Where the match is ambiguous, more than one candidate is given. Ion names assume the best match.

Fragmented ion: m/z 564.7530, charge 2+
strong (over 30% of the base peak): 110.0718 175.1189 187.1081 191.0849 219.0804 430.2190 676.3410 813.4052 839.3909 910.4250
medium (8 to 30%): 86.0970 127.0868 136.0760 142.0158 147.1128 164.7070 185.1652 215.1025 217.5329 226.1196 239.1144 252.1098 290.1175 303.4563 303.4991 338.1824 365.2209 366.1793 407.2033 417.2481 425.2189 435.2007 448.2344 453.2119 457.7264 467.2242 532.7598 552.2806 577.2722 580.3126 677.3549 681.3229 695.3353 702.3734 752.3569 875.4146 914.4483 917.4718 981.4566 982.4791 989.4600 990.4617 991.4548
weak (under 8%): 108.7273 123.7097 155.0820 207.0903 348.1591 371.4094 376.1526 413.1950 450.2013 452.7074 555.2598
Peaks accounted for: 175.1189 is y1, 467.2242 is y3, 580.3126 is y4, 695.3353 is y5, 752.3569 is y6, 839.3909 is y7, 910.4250 is y8, 981.4566 is y9, 219.0804 is b2, 290.1175 is b3, 450.2013 is y3-NH3, 155.0820 is b2-CH4SO, 226.1196 is b3-CH4SO, 191.0849 is a2, 86.0970 is immonium L/I, 136.0760 is immonium Y
Possible sequences:
#1 M[Oxidation]AASGDIYER, 0.99
Formula: C46H73N13O18S; Calculated mass: 1127.4917 Da; Error: -0.2 ppm; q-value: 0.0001; From protein: DNA replication licensing factor Mcm5 (Mcm5, Q9VGW6); Stretches of unproven order: Y8-E9

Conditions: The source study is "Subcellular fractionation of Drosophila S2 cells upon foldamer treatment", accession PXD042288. Species sampled: Drosophila melanogaster. Sample conditions: material: cultured cells; medium: Schneider's Drosophila medium; time: 48 h. Enzyme: trypsin. Fragmentation: HCD; instrument: Q Exactive HF.